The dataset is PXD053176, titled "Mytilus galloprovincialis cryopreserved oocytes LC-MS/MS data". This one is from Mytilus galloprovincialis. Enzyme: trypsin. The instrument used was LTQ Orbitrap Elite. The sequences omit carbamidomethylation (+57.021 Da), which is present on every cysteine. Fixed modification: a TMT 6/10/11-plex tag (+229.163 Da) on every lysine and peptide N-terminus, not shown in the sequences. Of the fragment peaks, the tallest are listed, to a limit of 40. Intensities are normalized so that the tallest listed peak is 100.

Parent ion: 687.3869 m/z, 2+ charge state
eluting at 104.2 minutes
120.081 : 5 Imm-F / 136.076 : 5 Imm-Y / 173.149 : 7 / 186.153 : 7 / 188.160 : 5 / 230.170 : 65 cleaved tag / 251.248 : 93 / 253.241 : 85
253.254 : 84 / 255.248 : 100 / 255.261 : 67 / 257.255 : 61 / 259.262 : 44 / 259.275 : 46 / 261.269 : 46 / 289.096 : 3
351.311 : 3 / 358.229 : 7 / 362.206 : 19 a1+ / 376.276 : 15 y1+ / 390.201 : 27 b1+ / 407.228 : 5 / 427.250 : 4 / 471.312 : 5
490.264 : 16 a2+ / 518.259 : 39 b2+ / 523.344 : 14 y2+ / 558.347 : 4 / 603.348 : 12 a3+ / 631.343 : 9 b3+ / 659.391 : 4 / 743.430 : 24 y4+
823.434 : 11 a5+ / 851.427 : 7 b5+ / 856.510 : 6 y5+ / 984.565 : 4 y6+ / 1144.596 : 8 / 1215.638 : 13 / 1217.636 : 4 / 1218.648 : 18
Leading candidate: CQIGYFK [98%]
Mods: only the fixed ones
Elemental formula: C58[13C]8H102N12[15N]2O15S
Monoisotopic mass: 1372.7579 Da
Precursor mass error: +1.0 ppm
Explained intensity: 28%
Bonds covered: 5 of 6
Protein: Uncharacterized protein (MGAL_10B058600, A0A8B6F3H4)
Protein positions: 1374-1380
Taxon: Mytilus galloprovincialis